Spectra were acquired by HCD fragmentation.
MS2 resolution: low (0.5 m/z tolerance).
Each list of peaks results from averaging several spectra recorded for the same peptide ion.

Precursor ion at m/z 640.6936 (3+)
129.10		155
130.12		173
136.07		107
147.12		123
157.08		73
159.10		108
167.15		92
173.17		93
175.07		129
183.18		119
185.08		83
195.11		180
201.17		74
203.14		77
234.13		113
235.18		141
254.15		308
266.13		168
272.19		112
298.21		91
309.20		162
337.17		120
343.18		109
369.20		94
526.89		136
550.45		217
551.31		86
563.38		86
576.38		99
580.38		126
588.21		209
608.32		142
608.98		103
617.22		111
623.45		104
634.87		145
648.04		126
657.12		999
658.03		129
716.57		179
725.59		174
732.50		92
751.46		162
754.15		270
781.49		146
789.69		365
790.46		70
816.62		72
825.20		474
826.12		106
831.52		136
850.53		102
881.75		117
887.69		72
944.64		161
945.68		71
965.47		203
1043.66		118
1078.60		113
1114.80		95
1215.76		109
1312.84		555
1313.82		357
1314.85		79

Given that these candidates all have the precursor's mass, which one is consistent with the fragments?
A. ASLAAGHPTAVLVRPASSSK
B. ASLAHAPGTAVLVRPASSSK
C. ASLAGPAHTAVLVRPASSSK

A; ASLAAGHPTAVLVRPASSSK. The b and y ion matches total 21 for A, 19 for B and 17 for C.

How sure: confident
Matched peaks:
y1-H2O	129.10
y1-NH3	130.12
y1	147.12
b2	159.10
y2	234.13
b3-H2O	254.15
b3	272.19
b4	343.18
y16³⁺	526.89
b18³⁺	563.38
y6	576.38
a7	580.38
y18³⁺	588.21
b7 or y12²⁺	608.32
y19³⁺	617.22
p-H2O³⁺	634.87
y13-H2O²⁺	648.04
y13²⁺	657.12
y14-H2O²⁺	716.57
y14²⁺	725.59
y7	732.50
y15²⁺	754.15
y16²⁺	789.69
y17²⁺	825.20
y8	831.52
y18²⁺	881.75
b19²⁺	887.69
y9	944.64
y9 iso1	945.68
y10	1043.66
y11	1114.80
y12	1215.76
y13	1312.84
y13 iso1	1313.82